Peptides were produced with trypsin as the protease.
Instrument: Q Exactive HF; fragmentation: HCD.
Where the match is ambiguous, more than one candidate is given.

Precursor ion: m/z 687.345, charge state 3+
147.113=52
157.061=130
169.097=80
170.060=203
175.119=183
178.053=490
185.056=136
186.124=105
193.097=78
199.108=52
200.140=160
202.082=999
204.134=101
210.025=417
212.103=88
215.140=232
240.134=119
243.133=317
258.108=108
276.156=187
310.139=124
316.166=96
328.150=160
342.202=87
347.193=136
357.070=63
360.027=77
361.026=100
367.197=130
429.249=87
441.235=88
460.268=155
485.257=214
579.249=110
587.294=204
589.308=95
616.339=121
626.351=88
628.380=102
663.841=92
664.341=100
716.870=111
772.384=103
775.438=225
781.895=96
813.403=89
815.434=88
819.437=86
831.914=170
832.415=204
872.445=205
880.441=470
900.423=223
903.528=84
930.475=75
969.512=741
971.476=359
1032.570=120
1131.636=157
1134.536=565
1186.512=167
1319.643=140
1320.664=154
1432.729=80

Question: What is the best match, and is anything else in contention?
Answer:
  SNVPTELK[+57.0215]YASSHEWVR, probability 90%

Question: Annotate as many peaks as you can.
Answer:
b2 202.082
y9 1134.536
y14^2 880.441
y8 971.476
y7 900.423
y13^2+i 832.415
y14^3 587.294
y1 175.119
y13^2 831.914
internal PTE 328.150
y3 460.268
y10 1319.643
b2-NH3 185.056
internal PTE-H2O 310.139
y11^2 716.870
y12-H2O^2 772.384
y4 589.308
y6 813.403
internal PTELK[+57.0215] 626.351
internal PTEL 441.235
y11 1432.729